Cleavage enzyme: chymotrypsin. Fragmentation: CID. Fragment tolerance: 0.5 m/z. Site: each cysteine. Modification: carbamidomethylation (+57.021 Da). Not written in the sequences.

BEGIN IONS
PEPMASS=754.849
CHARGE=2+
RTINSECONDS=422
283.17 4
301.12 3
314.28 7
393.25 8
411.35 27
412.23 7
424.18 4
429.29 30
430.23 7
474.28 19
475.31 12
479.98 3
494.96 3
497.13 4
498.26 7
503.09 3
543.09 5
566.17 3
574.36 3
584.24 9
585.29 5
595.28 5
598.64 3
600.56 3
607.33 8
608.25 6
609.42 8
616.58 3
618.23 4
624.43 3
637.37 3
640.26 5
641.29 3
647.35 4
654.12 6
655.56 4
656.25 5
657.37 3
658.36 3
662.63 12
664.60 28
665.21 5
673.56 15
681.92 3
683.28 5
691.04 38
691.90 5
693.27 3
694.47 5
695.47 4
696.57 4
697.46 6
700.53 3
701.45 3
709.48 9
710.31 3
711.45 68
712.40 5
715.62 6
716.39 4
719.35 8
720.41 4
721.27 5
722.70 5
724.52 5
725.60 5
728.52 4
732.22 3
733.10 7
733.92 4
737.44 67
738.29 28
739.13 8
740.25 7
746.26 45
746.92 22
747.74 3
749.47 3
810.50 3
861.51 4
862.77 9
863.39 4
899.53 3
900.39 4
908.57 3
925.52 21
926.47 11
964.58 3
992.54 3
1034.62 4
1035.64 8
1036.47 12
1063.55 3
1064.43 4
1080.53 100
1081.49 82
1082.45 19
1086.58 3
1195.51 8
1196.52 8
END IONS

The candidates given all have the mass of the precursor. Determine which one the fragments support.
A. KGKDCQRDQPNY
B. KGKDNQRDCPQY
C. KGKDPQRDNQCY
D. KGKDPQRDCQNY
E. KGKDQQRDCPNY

D, peptide KGKDPQRDCQNY. b and y ions that find a matching peak: 11 for A, 11 for B, 12 for C, 15 for D and 11 for E.

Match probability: 0.99
Matched peaks: 314.28 b3, 411.35 b4-H2O, 424.18 y3, 429.29 b4, 430.23 b4 M+1, 498.26 a5, 584.24 y4, 607.33 b10++, 637.37 b6-NH3, 662.63 y10++, 664.60 b11++, 691.04 y11++, 746.26 p-H2O++, 810.50 b7, 908.57 b8-NH3, 925.52 b8, 926.47 b8 M+1, 1080.53 y8, 1081.49 y8 M+1